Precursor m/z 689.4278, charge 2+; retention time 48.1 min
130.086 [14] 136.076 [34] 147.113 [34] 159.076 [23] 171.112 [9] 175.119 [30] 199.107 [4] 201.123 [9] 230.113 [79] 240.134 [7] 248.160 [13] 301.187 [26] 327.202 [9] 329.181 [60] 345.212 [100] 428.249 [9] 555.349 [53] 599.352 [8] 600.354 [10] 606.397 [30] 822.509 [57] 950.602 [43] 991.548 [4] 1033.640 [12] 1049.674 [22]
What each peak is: 147.113 = y1 +K, 248.160 = y2 +T, 345.212 = y3 +P, 555.349 = y5 +PL, 822.509 = y8 +GPI, 950.602 = y9 +K, 1049.674 = y10 +V, 159.076 = b2 +TG, 230.113 = b3 +A, 329.181 = b4 +V, 428.249 = b5 +V, 1033.640 = b11, 130.086 = y1-NH3, 327.202 = y3-H2O, 301.187 = a4, 171.112 = internal-AV, 199.107 = internal-PT
Leading candidate: TGAVVKGPIPLPTK (confidence 99%)
PTMs: none
Chemical formula: C64H112N16O17
Calculated mass: 1376.8391 Da
Precursor error: +1.4 ppm
Share of listed intensity explained: 81%
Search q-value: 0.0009
Neutral mass: 1376.841 Da
Residues whose order the peaks leave open: T1-G2, G7-I9, P10-L11

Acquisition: The proteins underwent trypsin digestion. The data come from Q Exactive.